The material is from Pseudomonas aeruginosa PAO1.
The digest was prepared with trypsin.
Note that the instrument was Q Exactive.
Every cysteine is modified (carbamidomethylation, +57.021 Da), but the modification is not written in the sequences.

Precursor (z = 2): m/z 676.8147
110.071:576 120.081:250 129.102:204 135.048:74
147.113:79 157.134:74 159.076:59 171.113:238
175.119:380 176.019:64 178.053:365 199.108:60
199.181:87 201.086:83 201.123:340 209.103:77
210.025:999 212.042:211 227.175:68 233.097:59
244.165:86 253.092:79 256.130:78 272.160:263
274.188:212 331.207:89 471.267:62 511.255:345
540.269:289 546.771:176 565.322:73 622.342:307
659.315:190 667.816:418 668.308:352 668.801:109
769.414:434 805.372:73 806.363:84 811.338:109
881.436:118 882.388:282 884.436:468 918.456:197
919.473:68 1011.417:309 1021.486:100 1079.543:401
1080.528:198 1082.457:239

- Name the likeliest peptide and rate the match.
  * EMAHDFGPHGVR - high, 99%

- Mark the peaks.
  110.071 → imm(H)
120.081 → imm(F)
175.119 → y1
209.103 → int(AH)
233.097 → a2
253.092 → int(HD)
274.188 → y2
331.207 → y3
511.255 → y9++
546.771 → y10++
565.322 → y5
622.342 → y6
667.816 → precursor-H2O++
769.414 → y7
884.436 → y8
1021.486 → y9

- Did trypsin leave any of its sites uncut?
  The peptide contains none.